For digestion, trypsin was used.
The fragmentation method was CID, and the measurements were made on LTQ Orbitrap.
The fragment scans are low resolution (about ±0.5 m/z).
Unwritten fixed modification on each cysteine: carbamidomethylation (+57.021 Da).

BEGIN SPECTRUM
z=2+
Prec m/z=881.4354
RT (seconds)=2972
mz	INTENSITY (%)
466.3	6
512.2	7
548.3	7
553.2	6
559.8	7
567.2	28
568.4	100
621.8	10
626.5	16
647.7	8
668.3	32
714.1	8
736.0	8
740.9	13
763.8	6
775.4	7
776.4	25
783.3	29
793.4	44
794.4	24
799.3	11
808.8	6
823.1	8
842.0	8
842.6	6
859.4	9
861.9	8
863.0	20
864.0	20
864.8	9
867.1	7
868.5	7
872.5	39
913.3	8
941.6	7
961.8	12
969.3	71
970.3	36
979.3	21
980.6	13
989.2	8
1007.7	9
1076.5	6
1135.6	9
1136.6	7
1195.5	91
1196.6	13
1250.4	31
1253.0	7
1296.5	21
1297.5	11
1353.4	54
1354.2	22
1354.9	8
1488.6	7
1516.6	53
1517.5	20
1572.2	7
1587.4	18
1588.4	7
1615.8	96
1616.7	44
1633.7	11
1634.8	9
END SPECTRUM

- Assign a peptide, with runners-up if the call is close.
  [Gln->pyro-Glu]-QVAMVDRWPETGYVK
How sure: high, 99%

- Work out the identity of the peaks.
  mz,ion
568.4,y9^2+
1615.8,b14
1195.5,b10
969.3,b8
1353.4,b12
1516.6,b13
793.4,y7
1616.7,b14 M+1
872.5,precursor-H2O^2+
970.3,b8 M+1
1250.4,y10
783.3,b7
567.2,y5
776.4,y13^2+
794.4,y7 M+1
1354.2,b12 M+1
979.3,y8
1296.5,b11
1517.5,b13 M+1
1196.6,b10 M+1
740.9,y12^2+
1633.7,y14-NH3
1297.5,b11 M+1
1135.6,y9
1634.8,y14-NH3 M+1
775.4,y7-H2O
1488.6,a13
1136.6,y9 M+1
512.2,b5
466.3,y4

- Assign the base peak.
  mz=568.4; ion=y9^2+; description=the last 9 residues (RWPETGYVK), charge 2+

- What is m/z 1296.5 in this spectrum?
  That's b11 at m/z 1296.5, in other words the first 11 residues (QVAMVDRWPET), charge 1+.